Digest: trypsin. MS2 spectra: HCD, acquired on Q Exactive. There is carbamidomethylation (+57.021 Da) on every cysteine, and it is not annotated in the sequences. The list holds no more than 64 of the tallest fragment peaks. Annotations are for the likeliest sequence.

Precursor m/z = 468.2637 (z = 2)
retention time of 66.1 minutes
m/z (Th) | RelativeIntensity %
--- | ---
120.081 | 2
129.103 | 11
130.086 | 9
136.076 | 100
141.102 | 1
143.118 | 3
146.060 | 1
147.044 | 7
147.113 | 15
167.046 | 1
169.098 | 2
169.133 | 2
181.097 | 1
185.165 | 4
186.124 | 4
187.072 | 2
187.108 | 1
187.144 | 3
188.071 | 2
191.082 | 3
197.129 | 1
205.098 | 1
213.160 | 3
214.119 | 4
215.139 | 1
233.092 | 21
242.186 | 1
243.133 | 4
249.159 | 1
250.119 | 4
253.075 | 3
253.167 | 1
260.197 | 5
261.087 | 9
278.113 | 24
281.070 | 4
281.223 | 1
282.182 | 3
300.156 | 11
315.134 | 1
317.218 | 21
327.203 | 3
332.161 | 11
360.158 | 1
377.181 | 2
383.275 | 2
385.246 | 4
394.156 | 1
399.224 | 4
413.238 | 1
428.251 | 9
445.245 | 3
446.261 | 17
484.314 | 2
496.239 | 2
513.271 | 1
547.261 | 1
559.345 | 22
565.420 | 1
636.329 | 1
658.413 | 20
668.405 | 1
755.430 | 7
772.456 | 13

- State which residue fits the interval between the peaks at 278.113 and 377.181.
  The two peaks differ by 99.068; this matches valine (V), residue mass 99.068.

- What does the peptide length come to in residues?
  The peptide has 8 residues.

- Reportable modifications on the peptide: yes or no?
  No, none to report.

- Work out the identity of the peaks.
  136.076: imm. Y, 278.113: b(2), 559.345: y(5), 317.218: y(3), 658.413: y(6), 446.261: y(4), 147.113: y(1), 772.456: y(7), 129.103: y(1)-H2O, 300.156: internal LEG, 428.251: y(4)-H2O, 130.086: y(1)-NH3, 261.087: b(2)-NH3, 755.430: y(7)-NH3, 260.197: y(2), 186.124: internal NV-CO, 250.119: a(2), 399.224: internal VLEG, 243.133: internal LE, 214.119: internal NV, 185.165: internal VL-CO, 213.160: internal VL, 327.203: internal NVL, 187.072: internal EG, 377.181: b(3), 215.139: internal LE-CO, 413.238: internal LEGL, 360.158: b(3)-NH3, 242.186: y(2)-H2O

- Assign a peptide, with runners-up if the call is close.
  YNVLEGLK
Probability correct: 0.99
Close rivals: nothing close

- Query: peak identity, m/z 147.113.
  The peak at m/z 147.113 is assigned to y(1), which represents the last residue (K), charge 1+.